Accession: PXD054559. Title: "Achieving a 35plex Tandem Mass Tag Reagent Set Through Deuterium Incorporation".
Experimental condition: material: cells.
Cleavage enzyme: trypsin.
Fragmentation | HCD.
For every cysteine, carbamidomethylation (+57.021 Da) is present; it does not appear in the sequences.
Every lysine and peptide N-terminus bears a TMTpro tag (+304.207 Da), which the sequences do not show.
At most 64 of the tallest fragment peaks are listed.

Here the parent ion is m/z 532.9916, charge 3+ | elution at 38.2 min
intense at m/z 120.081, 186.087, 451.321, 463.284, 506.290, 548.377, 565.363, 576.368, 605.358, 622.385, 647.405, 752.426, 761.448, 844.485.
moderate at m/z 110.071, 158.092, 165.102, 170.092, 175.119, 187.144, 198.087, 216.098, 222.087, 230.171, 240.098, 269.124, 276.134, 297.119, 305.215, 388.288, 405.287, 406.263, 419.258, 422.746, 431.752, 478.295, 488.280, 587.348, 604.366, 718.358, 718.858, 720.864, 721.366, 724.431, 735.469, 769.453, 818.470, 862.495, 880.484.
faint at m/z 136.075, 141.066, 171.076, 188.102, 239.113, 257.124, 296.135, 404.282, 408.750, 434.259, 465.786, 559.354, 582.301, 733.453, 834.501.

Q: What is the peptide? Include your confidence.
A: TGIANTLGNK (99%)

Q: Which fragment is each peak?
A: y_1 451.32; y_2 565.36; y_3 622.39; y_4 735.47; b_1 406.26; b_2 463.28; b_3 576.37; b_4 647.41; b_5 761.45; b_6 862.50; y_3-NH3 605.36; y_9-H2O++ 587.35; b_6-H2O 844.49; a_3 548.38; a_5 733.45; a_6 834.50; internal-AN-CO 158.09; internal-AN 186.09; internal-NT-CO 188.10; internal-NT-H2O 198.09; internal-NT 216.10; tag ion 305.22

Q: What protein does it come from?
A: Phosphatidylinositol 3,4,5-trisphosphate 5-phosphatase 1 (INPP5D, Q92835), residues 512 to 521; number of other genes with the same peptide: 1.